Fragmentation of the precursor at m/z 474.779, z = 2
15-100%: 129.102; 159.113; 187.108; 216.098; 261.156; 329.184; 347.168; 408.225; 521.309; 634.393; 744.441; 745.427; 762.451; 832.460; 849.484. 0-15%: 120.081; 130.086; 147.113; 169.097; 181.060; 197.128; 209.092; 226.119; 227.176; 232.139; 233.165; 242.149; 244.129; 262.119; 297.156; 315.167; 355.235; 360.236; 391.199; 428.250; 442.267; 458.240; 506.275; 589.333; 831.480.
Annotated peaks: 147.113 y1 +K | 261.156 y2 +N | 408.225 y3 +F | 521.309 y4 +L | 634.393 y5 +L | 762.451 y6 +Q | 849.484 y7 +S | 187.108 b2 +VS | 315.167 b3 +Q | 428.250 b4 +L | 129.102 y1-H2O | 130.086 y1-NH3 | 244.129 y2-NH3 | 391.199 y3-NH3 | 745.427 y6-NH3 | 831.480 y7-H2O | 832.460 y7-NH3 | 169.097 b2-H2O | 297.156 b3-H2O | 159.113 a2 | 216.098 internal SQ | 227.176 internal LL | 242.149 internal QL | 262.119 internal FN | 329.184 internal SQL | 355.235 internal QLL | 442.267 internal SQLL | 120.081 F immonium
Interpretation: VSQLLFNK, probability 0.99
Modified residues: none
Elemental formula: C44H73N11O12
Share of listed intensity explained: 83%
Cleavages seen: 7 of 7
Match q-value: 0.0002
Observed mass: 947.543 Da
Stretches of unproven order: none

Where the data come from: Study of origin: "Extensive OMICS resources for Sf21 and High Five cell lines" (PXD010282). The study covers Spodoptera frugiperda and Trichoplusia ni. The sample: strain: High Five; material: cells; extract: tryptic peptides, high pH reversed-phase prefractionated; method: MaxQuant Andromeda peak list, HCD FTMS. Proteolytic enzyme: trypsin. Note that fragments of known charge are reported as if singly charged.